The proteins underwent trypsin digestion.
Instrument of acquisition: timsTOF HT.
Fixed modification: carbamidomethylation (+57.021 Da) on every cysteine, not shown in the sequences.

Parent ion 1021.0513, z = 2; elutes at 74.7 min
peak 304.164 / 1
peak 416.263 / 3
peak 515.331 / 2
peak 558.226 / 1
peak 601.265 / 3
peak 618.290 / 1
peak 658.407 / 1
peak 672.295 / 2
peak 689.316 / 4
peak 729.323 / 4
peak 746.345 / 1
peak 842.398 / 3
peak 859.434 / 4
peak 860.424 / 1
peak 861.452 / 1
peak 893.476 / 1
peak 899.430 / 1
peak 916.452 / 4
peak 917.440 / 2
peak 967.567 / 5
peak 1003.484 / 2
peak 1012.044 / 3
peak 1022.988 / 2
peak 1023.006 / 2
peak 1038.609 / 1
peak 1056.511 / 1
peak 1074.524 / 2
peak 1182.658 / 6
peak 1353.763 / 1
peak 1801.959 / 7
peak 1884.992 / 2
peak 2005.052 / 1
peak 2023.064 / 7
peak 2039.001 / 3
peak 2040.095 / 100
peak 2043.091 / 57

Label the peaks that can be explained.
416.263 y4+; 515.331 y5+; 967.567 y10+; 1038.609 y11+; 1182.658 y13+; 1884.992 y20+; 304.164 b3+; 618.290 b6+; 689.316 b7+; 746.345 b8+; 859.434 b9+; 916.452 b10+; 1003.484 b11+; 1074.524 b12+; 601.265 b6-NH3+; 672.295 b7-NH3+; 729.323 b8-NH3+; 842.398 b9-NH3+; 899.430 b10-NH3+; 1056.511 b12-H2O+; 1012.044 prec-H2O++

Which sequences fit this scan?
GVFANEAGLGSAPNVAAVAAVR
ID confidence: almost certain

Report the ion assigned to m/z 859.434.
That peak, m/z 859.434, is b9+: the first 9 residues (GVFANEAGL), charge 1+.

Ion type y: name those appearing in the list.
y4, y5, y10, y11, y13 and y20.

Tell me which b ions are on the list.
b3, b6, b7, b8, b9, b10, b11 and b12.